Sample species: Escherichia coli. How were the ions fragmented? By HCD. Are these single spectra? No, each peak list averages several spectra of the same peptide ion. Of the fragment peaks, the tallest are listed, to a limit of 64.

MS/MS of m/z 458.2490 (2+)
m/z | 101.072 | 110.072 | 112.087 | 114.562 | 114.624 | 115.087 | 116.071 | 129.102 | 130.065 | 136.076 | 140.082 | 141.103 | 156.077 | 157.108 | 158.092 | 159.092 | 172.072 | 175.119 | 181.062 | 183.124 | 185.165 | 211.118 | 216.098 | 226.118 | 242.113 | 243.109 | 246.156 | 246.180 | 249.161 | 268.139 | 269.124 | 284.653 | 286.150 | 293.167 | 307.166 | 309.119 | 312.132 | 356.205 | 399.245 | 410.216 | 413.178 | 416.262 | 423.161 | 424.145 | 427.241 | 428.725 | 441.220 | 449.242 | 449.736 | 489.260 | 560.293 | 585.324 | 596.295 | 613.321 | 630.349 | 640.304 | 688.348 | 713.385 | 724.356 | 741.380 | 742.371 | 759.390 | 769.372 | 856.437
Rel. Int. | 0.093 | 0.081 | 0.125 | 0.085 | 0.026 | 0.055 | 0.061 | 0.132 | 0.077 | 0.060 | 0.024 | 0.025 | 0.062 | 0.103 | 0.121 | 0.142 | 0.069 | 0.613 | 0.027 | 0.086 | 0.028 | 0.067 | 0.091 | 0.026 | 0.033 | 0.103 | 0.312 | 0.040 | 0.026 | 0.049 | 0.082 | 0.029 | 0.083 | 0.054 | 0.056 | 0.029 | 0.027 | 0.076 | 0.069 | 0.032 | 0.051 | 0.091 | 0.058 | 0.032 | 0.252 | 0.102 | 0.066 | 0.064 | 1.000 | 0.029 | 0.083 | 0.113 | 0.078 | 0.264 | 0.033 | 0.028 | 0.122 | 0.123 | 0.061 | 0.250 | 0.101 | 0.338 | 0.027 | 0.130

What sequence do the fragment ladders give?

The precursor at m/z 458.2490 with charge 2+ has a neutral mass of 914.483 Da.

y ions: C-terminus first, starting mass water plus a proton (19.018):
y1 175.119: +156.101 = R
y3 489.260: +314.141 = tentatively Q + W, order unknown
y4 560.293: +71.033 = A
y5 688.348: +128.055 = Q
y6 759.390: +71.042 = A
End of the y ladder to MH+: 156.10 = R

b ions, from the N-terminus, starting at a proton (1.007):
b ion 356.205: +355.198 = an unread stretch
b ion 427.241: +71.036 = A
b ion 613.321: +186.080 = W
b ion 741.380: +128.059 = Q
Beyond the last b ion, up to the whole peptide (MH+, less water): 156.10 = R

RAQAWQR matches; calculated mass 914.483 Da.

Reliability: 0.99
What each peak is: y1 175.119; y3 489.260; y4 560.293; y5 688.348; y6 759.390; b3 356.205; b4 427.241; b5 613.321; b5++ 307.166; b6 741.380; y1-H2O 157.108; y1-NH3 158.092; y2-NH3 286.150; b2-NH3 211.118; b4-NH3 410.216; b5-NH3 596.295; b6-NH3 724.356; a4 399.245; a5 585.324; a6 713.385; parent-H2O++ 449.242; parent-NH3++ 449.736; Imm-Q 101.072; Imm-R-NH3 112.087; Imm-W 159.092; b6 M+1 742.371